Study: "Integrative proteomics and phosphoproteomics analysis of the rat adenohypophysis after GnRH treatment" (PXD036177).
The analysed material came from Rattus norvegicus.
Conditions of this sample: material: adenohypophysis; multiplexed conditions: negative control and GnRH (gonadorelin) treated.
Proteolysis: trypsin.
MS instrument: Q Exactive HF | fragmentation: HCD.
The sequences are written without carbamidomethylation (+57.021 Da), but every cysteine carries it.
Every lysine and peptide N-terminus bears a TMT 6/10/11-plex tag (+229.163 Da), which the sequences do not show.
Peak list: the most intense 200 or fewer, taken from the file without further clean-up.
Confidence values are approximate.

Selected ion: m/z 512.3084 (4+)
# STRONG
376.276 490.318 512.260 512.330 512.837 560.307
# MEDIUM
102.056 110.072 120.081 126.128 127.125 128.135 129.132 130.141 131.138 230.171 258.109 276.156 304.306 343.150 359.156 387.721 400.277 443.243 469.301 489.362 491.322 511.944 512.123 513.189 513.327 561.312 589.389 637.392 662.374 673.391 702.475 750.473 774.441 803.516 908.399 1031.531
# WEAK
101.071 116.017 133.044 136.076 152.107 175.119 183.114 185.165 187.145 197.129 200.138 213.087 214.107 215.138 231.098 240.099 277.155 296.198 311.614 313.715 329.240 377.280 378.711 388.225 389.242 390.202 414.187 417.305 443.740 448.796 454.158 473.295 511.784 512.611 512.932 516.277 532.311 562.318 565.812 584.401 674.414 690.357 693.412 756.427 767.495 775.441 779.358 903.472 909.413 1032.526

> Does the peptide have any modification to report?
No modification to report.

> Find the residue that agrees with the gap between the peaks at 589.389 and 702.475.
Measured gap 113.086 versus residue mass 113.084: a match to leucine or isoleucine (L/I).

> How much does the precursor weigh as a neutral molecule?
The calculation (m/z − 1.00728) × 4 returns 2045.204 Da.

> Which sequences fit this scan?
#1 VACITEQVLTLVNK, 0.99

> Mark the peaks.
490.318: y2 | 376.276: y1 | 560.307: b3 | 589.389: y3 | 230.171: cleaved tag | 128.135: tag reporter | 131.138: tag reporter | 127.125: tag reporter | 673.391: b4 | 129.132: tag reporter | 126.128: tag reporter | 130.141: tag reporter | 491.322: y2 M+1 | 102.056: Imm-E | 400.277: b2 | 774.441: b5 | 1031.531: b7 | 803.516: y5 | 258.109: int EQ | 561.312: b3 M+1 | 702.475: y4 | 359.156: int TEQ | 473.295: y2-NH3 | 377.280: y1 M+1 | 329.240: b1 | 532.311: a3 | 101.071: Imm-Q | 133.044: Imm-C(cam) | 756.427: b5-H2O | 240.099: int EQ-H2O | 1032.526: b7 M+1 | 775.441: b5 M+1 | 903.472: b6 | 231.098: int TE | 215.138: int IT | 562.318: b3 M+2 | 187.145: int IT-CO | 197.129: int IT-H2O | 213.087: int TE-H2O

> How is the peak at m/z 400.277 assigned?
Ion b2 is the peak at m/z 400.277: the first 2 residues (VA), charge 1+.